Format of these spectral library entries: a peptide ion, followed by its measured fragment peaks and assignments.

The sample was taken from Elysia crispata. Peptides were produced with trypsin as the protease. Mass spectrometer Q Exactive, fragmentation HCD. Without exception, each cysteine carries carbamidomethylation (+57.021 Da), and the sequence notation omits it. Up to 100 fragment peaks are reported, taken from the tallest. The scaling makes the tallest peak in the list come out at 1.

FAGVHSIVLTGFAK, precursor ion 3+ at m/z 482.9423
101.071 / 0.021,
102.055 / 0.051,
103.055 / 0.027,
110.072 / 0.337 <Imm-H>,
113.108 / 0.026,
114.092 / 0.037,
120.081 / 1.000 <Imm-F>,
128.071 / 0.029,
129.102 / 0.339 <y1-H2O>,
129.112 / 0.024,
130.065 / 0.033,
130.086 / 0.073 <y1-NH3>,
131.236 / 0.013,
136.076 / 0.158,
147.113 / 0.098 <y1>,
153.090 / 0.014,
155.081 / 0.023,
156.080 / 0.236,
159.079 / 0.014,
159.092 / 0.065,
170.061 / 0.018,
173.093 / 0.019,
173.129 / 0.020,
175.119 / 0.046,
181.096 / 0.016,
185.165 / 0.035 <internal IV-CO>,
187.144 / 0.020,
191.117 / 0.091 <a2>,
199.109 / 0.017,
201.103 / 0.086 <b2-H2O>,
201.122 / 0.025 <y2-NH3>,
210.148 / 0.078,
212.140 / 0.019,
213.087 / 0.038,
213.161 / 0.015 <internal IV>,
218.149 / 0.076 <y2>,
219.113 / 0.023 <b2>,
225.099 / 0.019 <internal HS>,
226.144 / 0.113,
227.177 / 0.018,
228.112 / 0.030,
228.160 / 0.029,
231.097 / 0.041,
233.166 / 0.026,
237.136 / 0.016,
241.155 / 0.019,
242.136 / 0.017,
247.113 / 0.016,
265.129 / 0.023,
266.159 / 0.016,
271.144 / 0.028,
276.144 / 0.027,
294.155 / 0.027 <internal GVH>,
299.141 / 0.019,
303.145 / 0.016,
306.145 / 0.020 <internal TGF>,
332.144 / 0.026,
337.210 / 0.080,
339.226 / 0.020,
350.717 / 0.017,
354.238 / 0.049,
355.223 / 0.029,
356.254 / 0.035,
369.191 / 0.025,
381.189 / 0.018 <internal GVHS>,
405.212 / 0.021 <y4-NH3>,
422.238 / 0.043 <y4>,
437.253 / 0.019 <internal VHSI>,
452.226 / 0.017,
452.318 / 0.023,
495.206 / 0.020,
498.249 / 0.037,
505.276 / 0.020 <y5-H2O>,
516.268 / 0.021,
523.288 / 0.068 <y5>,
536.811 / 0.025 <y10++>,
537.314 / 0.028 <y10++ 13C>,
636.369 / 0.055 <y6>,
694.359 / 0.019 <b7-H2O>,
701.415 / 0.016,
712.374 / 0.029 <b7>,
735.437 / 0.050 <y7>,
848.516 / 0.034 <y8>,
894.411 / 0.016,
935.547 / 0.047 <y9>,
1054.581 / 0.017
P(correct): 99%

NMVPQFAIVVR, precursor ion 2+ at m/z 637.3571
88.040 / 0.118,
101.072 / 0.124 <Imm-Q>,
101.107 / 0.057,
102.056 / 0.125,
110.072 / 0.393,
113.108 / 0.059,
115.087 / 0.095,
120.081 / 0.954 <Imm-F>,
129.066 / 0.068,
129.094 / 0.062,
129.102 / 0.369,
130.065 / 0.141,
130.087 / 0.121,
132.081 / 0.091,
136.076 / 0.604,
143.118 / 0.071,
147.113 / 0.189,
153.066 / 0.069,
155.082 / 0.218,
159.091 / 0.882,
167.035 / 0.073,
170.059 / 0.128,
170.092 / 0.373,
171.113 / 0.091,
172.109 / 0.172,
175.119 / 0.446 <y1>,
185.129 / 0.102,
185.166 / 0.081,
187.088 / 0.082,
187.107 / 0.111,
195.088 / 0.162,
197.130 / 0.104,
199.108 / 0.077,
199.180 / 0.148,
218.095 / 0.490 <a2>,
226.118 / 0.142,
229.065 / 0.076 <b2-NH3>,
237.353 / 0.070,
239.116 / 0.071,
246.091 / 0.606 <b2>,
274.190 / 0.067 <y2>,
286.120 / 0.072,
299.172 / 0.070,
322.178 / 0.082,
328.135 / 0.101 <b3-NH3>,
345.159 / 0.288 <b3>,
515.329 / 0.169,
557.292 / 0.067,
704.443 / 0.175 <y6>,
853.036 / 0.081,
856.449 / 0.074,
875.469 / 0.178,
929.554 / 1.000 <y8>,
1028.637 / 0.096 <y9>
P(correct): 99%

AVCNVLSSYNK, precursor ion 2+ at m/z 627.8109
87.056 / 0.162 <Imm-N>,
88.040 / 0.074,
91.054 / 0.056,
91.963 / 0.085,
92.017 / 0.056,
95.061 / 0.058,
101.072 / 0.156,
102.056 / 0.211,
104.017 / 0.067,
110.072 / 0.289,
112.087 / 0.079,
116.017 / 0.093,
116.072 / 0.065,
120.081 / 0.317,
127.087 / 0.103,
129.066 / 0.170,
129.103 / 1.000 <y1-H2O>,
130.065 / 0.255,
130.086 / 0.370 <y1-NH3>,
133.043 / 0.494 <Imm-C(cam)>,
136.076 / 0.832 <Imm-Y>,
141.102 / 0.293,
143.118 / 0.440 <a2>,
147.113 / 0.335 <y1>,
155.082 / 0.074,
157.098 / 0.084,
159.078 / 0.112,
159.092 / 0.208,
170.092 / 0.063,
171.113 / 0.173 <b2>,
173.091 / 0.064,
173.128 / 0.148,
175.119 / 0.287,
178.053 / 0.098,
183.113 / 0.092,
186.124 / 0.198,
187.086 / 0.127,
192.099 / 0.073,
194.056 / 0.063,
197.400 / 0.072,
201.124 / 0.089,
204.134 / 0.091,
213.087 / 0.101,
214.120 / 0.084,
217.136 / 0.093,
223.109 / 0.108,
226.119 / 0.131,
228.135 / 0.079,
244.130 / 0.087 <y2-NH3>,
258.054 / 0.087,
258.145 / 0.160,
261.156 / 0.185 <y2>,
275.081 / 0.217,
288.203 / 0.086,
300.170 / 0.079,
323.211 / 0.072,
358.943 / 0.067,
374.149 / 0.135 <internal VCN>,
511.249 / 0.182 <y4>,
554.290 / 0.071,
598.282 / 0.254 <y5>,
645.327 / 0.081,
705.321 / 0.088,
711.368 / 0.303 <y6>,
810.440 / 0.081 <y7>,
900.441 / 0.101,
924.466 / 0.126,
957.274 / 0.084
P(correct): 99%